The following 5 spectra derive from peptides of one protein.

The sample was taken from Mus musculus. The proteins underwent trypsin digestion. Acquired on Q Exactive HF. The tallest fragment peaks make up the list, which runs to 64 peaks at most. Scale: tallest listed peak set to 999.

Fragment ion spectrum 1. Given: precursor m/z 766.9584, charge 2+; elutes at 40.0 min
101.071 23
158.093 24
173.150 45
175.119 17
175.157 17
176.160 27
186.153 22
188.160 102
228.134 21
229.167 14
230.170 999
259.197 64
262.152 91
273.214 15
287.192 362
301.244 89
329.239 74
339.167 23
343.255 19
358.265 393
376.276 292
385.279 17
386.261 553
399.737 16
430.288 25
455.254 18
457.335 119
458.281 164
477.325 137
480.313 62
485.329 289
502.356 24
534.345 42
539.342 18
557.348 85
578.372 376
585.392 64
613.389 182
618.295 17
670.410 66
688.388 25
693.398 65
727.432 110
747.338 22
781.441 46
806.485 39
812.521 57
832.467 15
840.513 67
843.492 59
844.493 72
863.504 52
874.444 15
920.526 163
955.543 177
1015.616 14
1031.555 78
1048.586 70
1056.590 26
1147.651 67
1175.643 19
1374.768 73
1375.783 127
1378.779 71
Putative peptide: (tmt)-GVVQGGLDTTK(tmt) (99%)
Peaks accounted for: whole tag at 230.170 | b2 at 386.261 | a2 at 358.265 | y3 at 578.372 | b1 at 287.192 | y1 at 376.276 | b3 at 485.329 | b4 at 613.389 | b8 at 955.543 | y7 at 920.526 | y2 at 477.325 | a3 at 457.335 | b6 at 727.432 | y8-NH3 at 1031.555 | y8 at 1048.586 | b7 at 840.513 | y9 at 1147.651 | b5 at 670.410 | y4 at 693.398 | a1 at 259.197 | a4 at 585.392 | a7 at 812.521 | y6 at 863.504 | y5 at 806.485 | b9 at 1056.590 | imm. Q at 101.071 | int(VQ) at 228.134

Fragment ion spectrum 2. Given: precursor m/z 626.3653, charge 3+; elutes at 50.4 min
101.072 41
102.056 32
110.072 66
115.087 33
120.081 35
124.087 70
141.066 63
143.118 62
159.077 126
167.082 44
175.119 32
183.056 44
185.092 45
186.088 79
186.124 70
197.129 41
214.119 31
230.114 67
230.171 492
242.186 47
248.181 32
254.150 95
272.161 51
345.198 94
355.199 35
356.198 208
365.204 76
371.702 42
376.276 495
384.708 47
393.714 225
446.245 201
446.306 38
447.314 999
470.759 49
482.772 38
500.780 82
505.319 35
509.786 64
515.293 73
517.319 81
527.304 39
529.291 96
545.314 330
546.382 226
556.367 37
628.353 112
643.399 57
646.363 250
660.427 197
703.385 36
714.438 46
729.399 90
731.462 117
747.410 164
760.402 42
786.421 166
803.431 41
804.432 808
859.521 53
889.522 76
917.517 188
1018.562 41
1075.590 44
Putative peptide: (tmt)-DTVTTGLTGAANVAK(tmt) (99%)
Peaks accounted for: y2 at 447.314 | b6 at 804.432 | y1 at 376.276 | whole tag at 230.171 | b3 at 545.314 | b4 at 646.363 | y3 at 546.382 | b2 at 446.245 | y4 at 660.427 | b7 at 917.517 | b6-H2O at 786.421 | b5 at 747.410 | int(TG) at 159.077 | y5 at 731.462 | b4-H2O at 628.353 | int(TGL-H2O) at 254.150 | b1 at 345.198 | b5-H2O at 729.399 | a3 at 517.319 | int(AN) at 186.088 | a7 at 889.522 | int(NV-CO) at 186.124 | int(TGA) at 230.114 | int(TG-H2O) at 141.066 | y4-NH3 at 643.399 | y7 at 859.521 | int(TGL) at 272.161 | y5-NH3 at 714.438 | b9 at 1075.590 | b8 at 1018.562 | b3-H2O at 527.304 | int(NV) at 214.119

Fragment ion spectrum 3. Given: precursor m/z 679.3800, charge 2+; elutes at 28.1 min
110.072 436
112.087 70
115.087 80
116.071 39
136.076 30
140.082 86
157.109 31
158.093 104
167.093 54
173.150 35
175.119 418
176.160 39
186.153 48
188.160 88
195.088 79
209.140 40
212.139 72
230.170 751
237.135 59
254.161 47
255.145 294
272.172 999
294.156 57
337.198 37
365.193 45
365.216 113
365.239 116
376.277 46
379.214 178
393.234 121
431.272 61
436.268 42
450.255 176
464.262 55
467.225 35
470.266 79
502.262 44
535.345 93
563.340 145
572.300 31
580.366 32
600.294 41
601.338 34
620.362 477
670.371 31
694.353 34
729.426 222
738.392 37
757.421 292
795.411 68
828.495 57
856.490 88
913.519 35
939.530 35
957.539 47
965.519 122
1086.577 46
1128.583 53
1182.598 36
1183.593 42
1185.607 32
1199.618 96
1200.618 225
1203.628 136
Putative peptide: (tmt)-YGLGHVTEPR (99%)
Peaks accounted for: y2 at 272.172 | whole tag at 230.170 | b4 at 620.362 | imm. H at 110.072 | y1 at 175.119 | y2-NH3 at 255.145 | b5 at 757.421 | a5 at 729.426 | b5(2+) at 379.214 | b2 at 450.255 | b3 at 563.340 | y9 at 965.519 | b1 at 393.234 | a1 at 365.239 | y1-NH3 at 158.093 | a3 at 535.345 | b6 at 856.490 | int(GH) at 195.088 | b7-H2O(2+) at 470.266 | imm. R-NH3 at 112.087 | y7 at 795.411 | int(HV) at 237.135 | a6 at 828.495 | int(GHV) at 294.156 | int(GH-CO) at 167.093 | b7 at 957.539 | y2-H2O at 254.161 | b8 at 1086.577 | int(GLGH) at 365.193 | y4 at 502.262 | int(HV-CO) at 209.140 | y6 at 738.392 | b7-H2O at 939.530 | int(HVTE) at 467.225 | y1-H2O at 157.109 | parent-H2O(2+) at 670.371 | imm. Y at 136.076

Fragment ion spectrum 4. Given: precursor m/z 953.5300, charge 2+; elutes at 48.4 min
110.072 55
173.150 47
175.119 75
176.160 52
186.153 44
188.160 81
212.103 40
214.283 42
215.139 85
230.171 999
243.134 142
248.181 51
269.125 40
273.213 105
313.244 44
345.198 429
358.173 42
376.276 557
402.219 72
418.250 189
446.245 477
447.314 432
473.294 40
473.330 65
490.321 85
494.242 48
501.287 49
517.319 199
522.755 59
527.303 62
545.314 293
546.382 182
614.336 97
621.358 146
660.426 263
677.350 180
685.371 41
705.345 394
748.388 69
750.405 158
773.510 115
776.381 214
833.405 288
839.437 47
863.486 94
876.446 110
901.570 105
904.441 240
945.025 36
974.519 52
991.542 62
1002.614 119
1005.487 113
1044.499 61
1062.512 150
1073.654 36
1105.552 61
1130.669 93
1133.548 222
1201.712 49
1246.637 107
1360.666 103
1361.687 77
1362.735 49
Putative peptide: (tmt)-DTVC(cam)AGATGAINVAK(tmt) (99%)
Peaks accounted for: whole tag at 230.171 | y1 at 376.276 | b2 at 446.245 | y2 at 447.314 | b1 at 345.198 | b4 at 705.345 | b3 at 545.314 | b6 at 833.405 | y4 at 660.426 | b7 at 904.441 | b10 at 1133.548 | b5 at 776.381 | a3 at 517.319 | a2 at 418.250 | y3 at 546.382 | a4 at 677.350 | b9 at 1062.512 | y8 at 1002.614 | y5 at 773.510 | b8 at 1005.487 | a7 at 876.446 | b11 at 1246.637 | y7 at 901.570 | b12 at 1360.666 | y10 at 1130.669 | a5 at 748.388 | b3-H2O at 527.303 | a10 at 1105.552 | b9-H2O at 1044.499 | y11 at 1201.712 | y9 at 1073.654

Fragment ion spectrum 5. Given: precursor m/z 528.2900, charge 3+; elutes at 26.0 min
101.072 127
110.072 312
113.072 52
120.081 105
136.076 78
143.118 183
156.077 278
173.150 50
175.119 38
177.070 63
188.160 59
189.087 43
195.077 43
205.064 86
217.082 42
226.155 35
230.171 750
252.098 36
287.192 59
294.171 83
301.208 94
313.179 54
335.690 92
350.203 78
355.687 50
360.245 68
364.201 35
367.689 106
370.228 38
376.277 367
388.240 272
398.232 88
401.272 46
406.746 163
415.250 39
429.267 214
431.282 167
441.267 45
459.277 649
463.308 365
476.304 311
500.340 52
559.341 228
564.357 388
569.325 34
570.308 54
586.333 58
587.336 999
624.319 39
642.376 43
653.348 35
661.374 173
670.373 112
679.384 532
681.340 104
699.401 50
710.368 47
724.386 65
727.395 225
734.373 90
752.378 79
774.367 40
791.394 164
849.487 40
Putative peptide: (tmt)-GTAQM(ox)GIDTSK(tmt) (99%)
Peaks accounted for: b4 at 587.336 | whole tag at 230.171 | b3 at 459.277 | y4 at 679.384 | y3 at 564.357 | y1 at 376.277 | y2 at 463.308 | b2 at 388.240 | a4 at 559.341 | b6-CH4SO at 727.395 | y4-H2O at 661.374 | a3 at 431.282 | b6 at 791.394 | imm. Q at 101.072 | b5-CH4SO at 670.373 | b5 at 734.373 | int(M(ox)G) at 205.064 | a2 at 360.245 | int(M(ox)G-CO) at 177.070 | b1 at 287.192 | b4-NH3 at 570.308 | b3-H2O at 441.267 | int(TS) at 189.087 | int(DT) at 217.082 | b6-NH3 at 774.367 | y6 at 849.487 | b2-H2O at 370.228 | b4-H2O at 569.325

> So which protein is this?
Perilipin-4 (Plin4, O88492).

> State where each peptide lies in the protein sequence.
GVVQGGLDTTK (246-256), GTAQMGIDTSK (279-289), DTVCAGATGAINVAK (297-311), DTVTTGLTGAANVAK (957-971), YGLGHVTEPR (1141-1150).

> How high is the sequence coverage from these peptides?
62 out of 1403 residues (4%).